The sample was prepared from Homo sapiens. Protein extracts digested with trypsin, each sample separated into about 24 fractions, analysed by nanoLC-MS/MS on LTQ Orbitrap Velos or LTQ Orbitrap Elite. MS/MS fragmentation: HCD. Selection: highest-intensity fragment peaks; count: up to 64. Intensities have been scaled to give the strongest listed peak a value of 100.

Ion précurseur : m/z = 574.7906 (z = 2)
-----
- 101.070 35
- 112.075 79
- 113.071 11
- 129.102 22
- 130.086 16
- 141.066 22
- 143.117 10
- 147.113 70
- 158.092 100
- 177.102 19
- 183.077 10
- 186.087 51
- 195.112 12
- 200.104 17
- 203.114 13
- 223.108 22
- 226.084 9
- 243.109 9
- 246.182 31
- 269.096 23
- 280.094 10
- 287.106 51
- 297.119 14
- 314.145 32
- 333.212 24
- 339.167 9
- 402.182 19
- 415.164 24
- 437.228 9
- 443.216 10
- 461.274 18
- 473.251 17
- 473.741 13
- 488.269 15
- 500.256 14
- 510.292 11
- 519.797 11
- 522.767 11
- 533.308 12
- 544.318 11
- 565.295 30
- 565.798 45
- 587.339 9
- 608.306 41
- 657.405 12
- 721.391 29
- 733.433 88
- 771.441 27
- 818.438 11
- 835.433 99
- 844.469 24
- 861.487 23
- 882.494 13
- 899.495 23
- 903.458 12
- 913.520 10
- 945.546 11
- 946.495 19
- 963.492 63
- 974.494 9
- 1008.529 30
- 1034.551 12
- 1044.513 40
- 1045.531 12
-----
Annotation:
- 101.07: imm(Q)
- 129.10: y1-18
- 130.09: y1-17
- 147.11: y1
- 158.09: a2
- 186.09: b2
- 246.18: y2
- 297.12: b3-17
- 314.15: b3
- 333.21: y3
- 461.27: y4
- 473.74: y8-17^2+
- 608.31: y5
- 721.39: y6
- 835.43: y7
- 899.50: y8-64
- 963.49: y8
Best hit: NAQNLM(+15.99)QSVK (confident)
Modifications: oxidation on M6 | Monoisotopic mass: 1147.5656 Da | Error: +0.9 ppm | Explained intensity: 42% | Bonds covered: 8 of 9 | Protein's organism: Homo sapiens